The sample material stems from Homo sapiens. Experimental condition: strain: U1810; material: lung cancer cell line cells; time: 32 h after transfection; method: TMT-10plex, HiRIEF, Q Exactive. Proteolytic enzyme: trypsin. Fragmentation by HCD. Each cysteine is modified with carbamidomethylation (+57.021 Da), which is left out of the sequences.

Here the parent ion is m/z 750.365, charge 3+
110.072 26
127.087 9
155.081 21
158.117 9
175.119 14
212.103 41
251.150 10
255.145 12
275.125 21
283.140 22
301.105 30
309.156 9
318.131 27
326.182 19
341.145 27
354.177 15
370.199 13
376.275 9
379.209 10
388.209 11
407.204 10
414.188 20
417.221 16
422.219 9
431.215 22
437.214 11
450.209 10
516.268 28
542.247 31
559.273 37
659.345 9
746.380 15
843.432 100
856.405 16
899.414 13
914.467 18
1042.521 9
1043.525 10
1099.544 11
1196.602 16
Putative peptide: (carb)-HHLQPENPGPGGAAPSLEQNR
Match confidence: 0.99
Mods: carbamylation on the N-terminus | Calculated mass: 2248.0733 Da | Matched intensity: 74% | Cleavages seen: 13 of 20 | Measured neutral mass: 2248.073 Da
Labelled peaks: 843.432 is y7 | 212.103 is internal NP | 559.273 is b4 | 542.247 is b4-NH3 | 318.131 is b2 | 341.145 is internal PEN | 110.072 is imm(H) | 431.215 is b3 | 283.140 is internal PGGA | 155.081 is internal PG | 914.467 is y8 | 1196.602 is y12 | 417.221 is y3 | 746.380 is y6 | 354.177 is internal PGGAA | 175.119 is y1 | 899.414 is b7 | 1099.544 is y11 | 437.214 is internal PGPGGA | 450.209 is b7++ | 1043.525 is y10 isotope | 251.150 is internal HL | 379.209 is internal HLQ | 1042.521 is y10 | 127.087 is internal PG-CO | 659.345 is y5 | 422.219 is y7++ | 309.156 is internal PGPG